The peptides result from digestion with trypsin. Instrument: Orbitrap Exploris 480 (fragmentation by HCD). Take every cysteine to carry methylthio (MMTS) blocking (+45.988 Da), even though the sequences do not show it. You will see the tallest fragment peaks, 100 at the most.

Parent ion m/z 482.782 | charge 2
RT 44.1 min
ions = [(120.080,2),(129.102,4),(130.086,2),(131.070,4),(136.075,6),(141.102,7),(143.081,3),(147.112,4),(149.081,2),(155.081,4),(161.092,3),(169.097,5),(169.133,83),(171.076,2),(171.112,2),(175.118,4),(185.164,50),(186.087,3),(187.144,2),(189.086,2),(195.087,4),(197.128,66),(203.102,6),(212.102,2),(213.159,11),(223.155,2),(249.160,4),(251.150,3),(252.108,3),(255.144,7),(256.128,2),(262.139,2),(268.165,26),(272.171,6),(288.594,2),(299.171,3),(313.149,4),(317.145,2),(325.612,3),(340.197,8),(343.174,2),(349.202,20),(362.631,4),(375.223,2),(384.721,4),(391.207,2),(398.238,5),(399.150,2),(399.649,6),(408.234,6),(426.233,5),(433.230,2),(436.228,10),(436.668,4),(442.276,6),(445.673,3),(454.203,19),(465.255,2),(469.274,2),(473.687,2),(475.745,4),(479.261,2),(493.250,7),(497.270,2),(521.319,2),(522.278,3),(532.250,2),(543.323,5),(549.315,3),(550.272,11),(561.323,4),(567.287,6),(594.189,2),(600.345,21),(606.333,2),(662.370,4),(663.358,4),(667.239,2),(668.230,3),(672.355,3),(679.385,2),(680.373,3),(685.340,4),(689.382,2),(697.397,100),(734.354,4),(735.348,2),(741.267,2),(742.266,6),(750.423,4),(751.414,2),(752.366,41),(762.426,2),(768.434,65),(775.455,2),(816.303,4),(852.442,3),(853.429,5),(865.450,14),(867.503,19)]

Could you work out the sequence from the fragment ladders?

The precursor ion (m/z 482.782, charge 2+) has a neutral mass of 963.549 Da.

Here is the y series, read from the C-terminus and starting from water plus a proton (19.018):
y1 175.118: +156.100 = R
y2 272.171: +97.053 = P
y4 442.276: +170.105 = maybe A + V, or G + L/I; order not shown
y5 543.323: +101.047 = T
y6 600.345: +57.022 = G
y7 697.397: +97.052 = P
y8 768.434: +71.037 = A
y9 867.503: +99.069 = V
Delta (MH+ - last y): 97.05 = P

b ladder, starting at 1.007 for a proton, read from the N-terminus:
b2 197.128: +196.121 = maybe P + V; order not shown
b3 268.165: +71.037 = A

Putting the steps together: PVAPGT[170.105 Da]PR. This is not a full sequence.

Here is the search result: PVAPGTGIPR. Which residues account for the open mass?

GI accounts for the 170.105 gap (calc. 170.106).
Whole peptide: calculated 963.550 Da, measured 963.549.

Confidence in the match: 0.99
Fragment matches:
| m/z | ion |
|---|---|
| 175.118 | y1 |
| 272.171 | y2 |
| 442.276 | y4 |
| 543.323 | y5 |
| 600.345 | y6 |
| 697.397 | y7 |
| 349.202 | y7^2 |
| 768.434 | y8 |
| 384.721 | y8^2 |
| 867.503 | y9 |
| 197.128 | b2 |
| 268.165 | b3 |
| 255.144 | y2-NH3 |
| 679.385 | y7-H2O |
| 680.373 | y7-NH3 |
| 340.197 | y7-H2O^2 |
| 750.423 | y8-H2O |
| 751.414 | y8-NH3 |
| 169.133 | a2 |
| 141.102 | int. AP-CO |
| 155.081 | int. PG |
| 169.097 | int. AP |
| 171.112 | int. VA |
| 256.128 | int. PGT |
| 313.149 | int. PGTG |
| 426.233 | int. PGTGI |